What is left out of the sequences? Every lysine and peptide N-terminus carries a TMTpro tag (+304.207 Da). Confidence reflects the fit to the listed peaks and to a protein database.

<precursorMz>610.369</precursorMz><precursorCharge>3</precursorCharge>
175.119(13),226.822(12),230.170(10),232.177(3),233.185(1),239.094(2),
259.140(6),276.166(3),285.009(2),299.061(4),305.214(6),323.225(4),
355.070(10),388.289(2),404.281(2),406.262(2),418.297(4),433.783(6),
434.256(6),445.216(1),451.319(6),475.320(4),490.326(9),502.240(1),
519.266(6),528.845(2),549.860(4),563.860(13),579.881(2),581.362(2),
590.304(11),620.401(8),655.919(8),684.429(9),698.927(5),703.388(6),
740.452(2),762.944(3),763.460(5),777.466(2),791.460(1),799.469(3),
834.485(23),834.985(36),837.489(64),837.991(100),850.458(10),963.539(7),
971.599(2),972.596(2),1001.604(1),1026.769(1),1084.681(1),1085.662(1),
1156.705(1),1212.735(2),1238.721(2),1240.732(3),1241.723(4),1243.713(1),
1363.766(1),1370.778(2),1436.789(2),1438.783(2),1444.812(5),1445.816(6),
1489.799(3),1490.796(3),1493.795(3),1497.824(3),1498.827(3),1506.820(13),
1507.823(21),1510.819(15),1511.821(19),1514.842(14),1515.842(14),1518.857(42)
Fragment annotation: {"175.119": "y1 +R", "276.166": "y2 +T", "519.266": "y4 +GW", "590.304": "y5 +A", "703.388": "y6 +I", "850.458": "y7 +F", "963.539": "y8 +L", "434.256": "b1 +E", "433.783": "b2++ +K", "490.326": "b3++ +L", "563.860": "b4++ +F", "620.401": "b5++ +I", "655.919": "b6++ +A", "684.429": "b7++ +G", "777.466": "b8++ +W", "259.140": "y2-NH3", "445.216": "y3-NH3", "502.240": "y4-NH3", "406.262": "a1", "305.214": "intact tag"}
Best match: EKLFIAGWTR
Confidence: 99%
Elemental formula: C74[13C]14H139N17[15N]4O20 | Cleavages seen: 9 of 9 | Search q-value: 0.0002 | Order taken from the database: none

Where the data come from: Cleaved with trypsin. Spectrometer: Orbitrap Fusion Lumos.